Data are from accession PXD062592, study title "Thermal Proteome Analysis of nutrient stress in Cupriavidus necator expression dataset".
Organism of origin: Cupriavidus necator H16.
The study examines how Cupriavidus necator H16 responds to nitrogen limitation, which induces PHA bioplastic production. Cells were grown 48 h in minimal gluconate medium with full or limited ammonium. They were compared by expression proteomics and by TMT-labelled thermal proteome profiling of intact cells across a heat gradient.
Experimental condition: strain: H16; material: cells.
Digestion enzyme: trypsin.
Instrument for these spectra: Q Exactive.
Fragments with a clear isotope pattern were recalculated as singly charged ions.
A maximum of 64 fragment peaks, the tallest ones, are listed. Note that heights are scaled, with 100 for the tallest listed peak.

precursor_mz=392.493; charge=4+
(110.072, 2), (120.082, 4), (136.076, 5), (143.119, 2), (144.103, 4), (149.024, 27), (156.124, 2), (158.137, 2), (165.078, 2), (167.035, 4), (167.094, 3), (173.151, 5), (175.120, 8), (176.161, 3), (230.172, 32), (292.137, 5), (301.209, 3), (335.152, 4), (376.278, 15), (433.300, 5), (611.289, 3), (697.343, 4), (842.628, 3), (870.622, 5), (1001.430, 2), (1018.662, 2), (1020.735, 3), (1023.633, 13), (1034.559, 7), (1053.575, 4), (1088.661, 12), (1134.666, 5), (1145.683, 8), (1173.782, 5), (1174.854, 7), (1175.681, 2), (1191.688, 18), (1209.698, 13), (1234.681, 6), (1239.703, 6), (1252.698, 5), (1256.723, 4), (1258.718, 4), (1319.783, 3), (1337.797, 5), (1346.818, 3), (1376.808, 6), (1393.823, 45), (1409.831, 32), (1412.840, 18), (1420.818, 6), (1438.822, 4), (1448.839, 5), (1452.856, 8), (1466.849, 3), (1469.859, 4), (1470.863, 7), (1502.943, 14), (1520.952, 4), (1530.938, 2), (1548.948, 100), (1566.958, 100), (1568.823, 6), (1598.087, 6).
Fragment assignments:
- y1, 376.278
- y2, 433.300
- y4, 697.343
- b1, 301.209
- b4, 870.622
- b6, 1134.666
- b7, 1191.688
- y3-NH3++, 292.137
- a4, 842.628
- precursor, 1566.958
- cleaved tag, 230.172
Assignment: [TMT6plex]-AVLK[TMT6plex]PEGK[TMT6plex] plus a calcium ion in place of two protons (+37.947 Da), site not determined [0.40]; else something else [0.60]
Measured neutral mass: 1565.943 Da